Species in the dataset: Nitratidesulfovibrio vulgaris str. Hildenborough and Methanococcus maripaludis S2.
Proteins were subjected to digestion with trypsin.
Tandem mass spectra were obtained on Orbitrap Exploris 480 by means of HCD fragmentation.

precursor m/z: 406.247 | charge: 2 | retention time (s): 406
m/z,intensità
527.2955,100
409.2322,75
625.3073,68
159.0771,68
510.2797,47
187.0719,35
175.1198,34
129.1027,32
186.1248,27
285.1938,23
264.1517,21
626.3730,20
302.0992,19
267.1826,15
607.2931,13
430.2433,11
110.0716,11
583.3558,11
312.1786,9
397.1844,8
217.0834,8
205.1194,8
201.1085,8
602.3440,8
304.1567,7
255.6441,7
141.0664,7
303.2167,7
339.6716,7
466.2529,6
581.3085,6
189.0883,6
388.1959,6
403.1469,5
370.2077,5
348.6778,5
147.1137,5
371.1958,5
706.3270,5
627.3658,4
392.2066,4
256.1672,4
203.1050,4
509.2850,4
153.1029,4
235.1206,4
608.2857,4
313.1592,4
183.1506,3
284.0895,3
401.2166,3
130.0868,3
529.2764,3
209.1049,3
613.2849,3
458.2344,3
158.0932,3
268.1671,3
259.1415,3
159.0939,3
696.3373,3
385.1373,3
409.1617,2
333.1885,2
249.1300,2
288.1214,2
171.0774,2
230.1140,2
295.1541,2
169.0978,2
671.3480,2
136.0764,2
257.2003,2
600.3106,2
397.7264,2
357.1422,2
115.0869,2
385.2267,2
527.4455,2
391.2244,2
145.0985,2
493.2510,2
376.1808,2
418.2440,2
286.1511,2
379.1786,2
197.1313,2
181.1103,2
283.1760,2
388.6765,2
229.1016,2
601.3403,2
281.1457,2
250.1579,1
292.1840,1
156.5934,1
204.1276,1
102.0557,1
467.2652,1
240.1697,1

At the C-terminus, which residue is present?
That is arginine (R).

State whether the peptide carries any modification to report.
No reportable modification.

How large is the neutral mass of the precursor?
It comes to 810.479 Da, via (m/z − 1.00728) × 2.

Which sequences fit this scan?
GKVPPGTR
Confidence: confident

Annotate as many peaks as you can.
158.0932 = y1-NH3; 169.0978 = b2-NH3; 175.1198 = y1; 186.1248 = b2; 257.2003 = a3; 259.1415 = y2-NH3; 264.1517 = y5 2+; 267.1826 = b3-H2O; 268.1671 = b3-NH3; 285.1938 = b3; 333.1885 = y3; 430.2433 = y4; 509.2850 = y5-H2O; 527.2955 = y5
Likely also present: DADTPHR (2+, m/z 406.19): 187.0719 = b2; 302.0992 = b3; 312.1786 = y2; 403.1469 = b4; 409.2322 = y3; 510.2797 = y4; 625.3073 = y5